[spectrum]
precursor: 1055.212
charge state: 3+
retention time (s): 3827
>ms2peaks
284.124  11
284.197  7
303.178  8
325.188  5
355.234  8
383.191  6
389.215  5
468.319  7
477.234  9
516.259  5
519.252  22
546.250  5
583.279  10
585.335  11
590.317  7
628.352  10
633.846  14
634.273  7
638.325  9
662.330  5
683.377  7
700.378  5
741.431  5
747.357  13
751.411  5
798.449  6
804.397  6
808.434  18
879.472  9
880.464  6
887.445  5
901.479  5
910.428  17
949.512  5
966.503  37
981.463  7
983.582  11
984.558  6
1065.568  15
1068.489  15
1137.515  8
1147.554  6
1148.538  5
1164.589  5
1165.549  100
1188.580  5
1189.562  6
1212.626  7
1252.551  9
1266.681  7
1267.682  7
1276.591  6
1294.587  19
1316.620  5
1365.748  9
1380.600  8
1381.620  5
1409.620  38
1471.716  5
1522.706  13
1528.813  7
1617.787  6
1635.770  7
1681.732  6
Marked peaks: 284.124 = internal-PAD, 284.197 = b3, 303.178 = y2, 355.234 = b4, 383.191 = internal-PADV, 468.319 = b5, 516.259 = internal-C(cam)LGK(cam), 519.252 = y4, 583.279 = y10++, 628.352 = b6, 633.846 = b12++, 634.273 = y5, 683.377 = b13++, 741.431 = b7, 747.357 = y6, 798.449 = b8, 910.428 = y7, 981.463 = y8, 983.582 = b9, 1068.489 = y9, 1147.554 = y10-H2O, 1148.538 = y10-NH3, 1165.549 = y10, 1266.681 = b12, 1267.682 = b12 13C, 1276.591 = y11-H2O, 1294.587 = y11, 1365.748 = b13, 1409.620 = y12, 1522.706 = y13, 1528.813 = b14, 1617.787 = y14-H2O, 1635.770 = y14
Top candidate: VALALC(cam)LGK(cam)PADVYLIDEPSAYLDSEQR
Confidence: 0.70
Other candidates: VALALC(cam)LGKPAD(cam)VYLIDEPSAYLDSEQR [0.15]
Protein: ATP-binding cassette sub-family E member 1 (ABCE1, P61221) | Location: 470-497

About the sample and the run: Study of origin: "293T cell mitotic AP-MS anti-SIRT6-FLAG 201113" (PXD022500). Species of origin: Homo sapiens. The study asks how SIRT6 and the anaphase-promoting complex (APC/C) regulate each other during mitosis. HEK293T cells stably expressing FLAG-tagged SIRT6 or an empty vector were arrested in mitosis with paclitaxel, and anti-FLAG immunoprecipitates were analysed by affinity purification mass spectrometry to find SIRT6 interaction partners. Recorded for this sample: strain: HEK293T; material: cells; treatment: paclitaxel (mitotic arrest); time: mitosis; medium: DMEM with 10% fetal bovine serum; extract: anti-FLAG immunoprecipitation, in-gel digest. Proteolytic enzyme: trypsin. Spectra were acquired by HCD fragmentation; the instrument was Q Exactive HF.